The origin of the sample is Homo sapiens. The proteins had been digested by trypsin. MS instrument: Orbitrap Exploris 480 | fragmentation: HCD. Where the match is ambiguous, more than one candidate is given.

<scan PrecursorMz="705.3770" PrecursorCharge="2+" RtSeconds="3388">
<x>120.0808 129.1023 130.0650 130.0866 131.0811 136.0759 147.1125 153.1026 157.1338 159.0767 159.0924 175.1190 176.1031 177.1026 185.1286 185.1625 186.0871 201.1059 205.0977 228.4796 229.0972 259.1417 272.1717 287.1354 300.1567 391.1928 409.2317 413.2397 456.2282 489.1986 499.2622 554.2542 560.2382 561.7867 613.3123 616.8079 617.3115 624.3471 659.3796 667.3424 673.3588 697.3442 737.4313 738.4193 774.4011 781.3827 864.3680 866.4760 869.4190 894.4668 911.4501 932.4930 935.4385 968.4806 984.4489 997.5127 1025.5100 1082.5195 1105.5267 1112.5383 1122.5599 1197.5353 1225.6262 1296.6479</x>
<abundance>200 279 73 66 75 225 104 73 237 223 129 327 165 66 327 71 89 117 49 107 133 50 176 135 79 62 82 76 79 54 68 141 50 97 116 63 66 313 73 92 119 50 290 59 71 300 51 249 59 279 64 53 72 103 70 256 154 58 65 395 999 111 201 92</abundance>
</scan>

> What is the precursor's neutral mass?
Applying (m/z − 1.00728) × 2 yields 1408.739 Da.

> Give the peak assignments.
y_1-H2O	129.1023
y_1-NH3	130.0866
imm Y	136.0759
y_1	147.1125
a_2	157.1338
b_2	185.1286
internal ALD	300.1567
b_4	413.2397
internal LDME	489.1986
y_8²⁺	499.2622
y_10²⁺	613.3123
y_5	624.3471
y_6	737.4313
y_7	866.4760
y_8	997.5127
y_9	1112.5383
y_10	1225.6262
y_11	1296.6479

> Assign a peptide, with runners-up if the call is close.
{"LALDMEISAYRK": "99%"}

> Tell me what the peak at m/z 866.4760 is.
At m/z 866.4760 the ion is y_7, which denotes the last 7 residues (EISAYRK), charge 1+.

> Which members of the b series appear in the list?
b2 and b4.